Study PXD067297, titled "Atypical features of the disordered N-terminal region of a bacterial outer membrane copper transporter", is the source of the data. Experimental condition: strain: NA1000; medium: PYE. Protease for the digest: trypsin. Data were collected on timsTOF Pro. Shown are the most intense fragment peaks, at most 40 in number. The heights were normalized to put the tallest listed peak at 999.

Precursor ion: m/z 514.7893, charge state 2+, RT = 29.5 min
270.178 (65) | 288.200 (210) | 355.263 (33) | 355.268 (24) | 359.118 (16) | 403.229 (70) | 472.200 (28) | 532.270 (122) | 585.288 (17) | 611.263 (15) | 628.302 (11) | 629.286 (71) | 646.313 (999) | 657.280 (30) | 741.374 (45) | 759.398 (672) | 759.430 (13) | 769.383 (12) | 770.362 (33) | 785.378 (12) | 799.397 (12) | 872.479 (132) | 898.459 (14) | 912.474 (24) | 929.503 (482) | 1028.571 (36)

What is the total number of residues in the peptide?
It contains 9 residues.

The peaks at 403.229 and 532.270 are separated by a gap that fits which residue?
A residue mass of 129.043, that of glutamate (E), matches the observed gap of 129.041.

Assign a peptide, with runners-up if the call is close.
VGLINEDIR
Reliability: 0.99
Other possibilities: none

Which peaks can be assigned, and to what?
646.313: y5
759.398: y6
929.503: y8
288.200: y2
872.479: y7
532.270: y4
629.286: y5-NH3
403.229: y3
270.178: b3
741.374: b7
1028.571: prec
472.200: internal INED
912.474: y8-NH3
359.118: internal NED
628.302: y5-H2O

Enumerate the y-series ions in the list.
y2, y3, y4, y5, y6, y7 and y8.